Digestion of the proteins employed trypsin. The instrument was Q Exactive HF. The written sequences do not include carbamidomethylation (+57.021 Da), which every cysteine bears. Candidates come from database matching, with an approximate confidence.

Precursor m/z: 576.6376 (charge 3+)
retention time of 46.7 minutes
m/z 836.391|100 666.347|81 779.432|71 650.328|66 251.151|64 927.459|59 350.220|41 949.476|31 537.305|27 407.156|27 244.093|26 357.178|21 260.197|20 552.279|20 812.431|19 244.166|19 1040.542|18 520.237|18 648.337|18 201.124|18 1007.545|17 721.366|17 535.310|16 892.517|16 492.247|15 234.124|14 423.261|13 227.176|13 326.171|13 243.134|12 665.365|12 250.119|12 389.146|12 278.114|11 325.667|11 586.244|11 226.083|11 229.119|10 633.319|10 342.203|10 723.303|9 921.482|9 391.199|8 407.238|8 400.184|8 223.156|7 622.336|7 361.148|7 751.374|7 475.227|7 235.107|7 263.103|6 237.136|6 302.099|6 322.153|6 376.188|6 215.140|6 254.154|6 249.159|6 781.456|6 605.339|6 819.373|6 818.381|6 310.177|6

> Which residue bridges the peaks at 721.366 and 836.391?
A residue mass of 115.027, that of aspartate (D), matches the observed gap of 115.025.

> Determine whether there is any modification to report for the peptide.
None to report.

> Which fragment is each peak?
201.124,internal DL-CO
215.140,internal LE-CO
223.156,a2
229.119,internal DL
237.136,internal HV
243.134,internal LE
244.093,internal QD
250.119,internal NY-CO
251.151,b2
260.197,y2
278.114,internal NY
302.099,internal DAD
325.667,b6 2+
350.220,b3
357.178,internal LEN
389.146,internal ENY-H2O
391.199,internal NYI
400.184,internal VGQD
407.156,internal ENY
407.238,b4
423.261,y3
537.305,y4
622.336,a6
648.337,y5-H2O
650.328,b6
666.347,y5
721.366,b7
779.432,y6
818.381,b8-H2O
819.373,b8-NH3
836.391,b8
892.517,y7
921.482,a9
949.476,b9
1007.545,y8

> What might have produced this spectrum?
LHVGQDADLLENYIK
Assignment confidence: firm
Alternatives: none found
Probably co-isolated: ILDFINQYK (2+, m/z 577.32): b2 227.176, y2 310.177, b3 342.203, y4 552.279, y5 665.365, y6 812.431, y7 927.459, y8 1040.542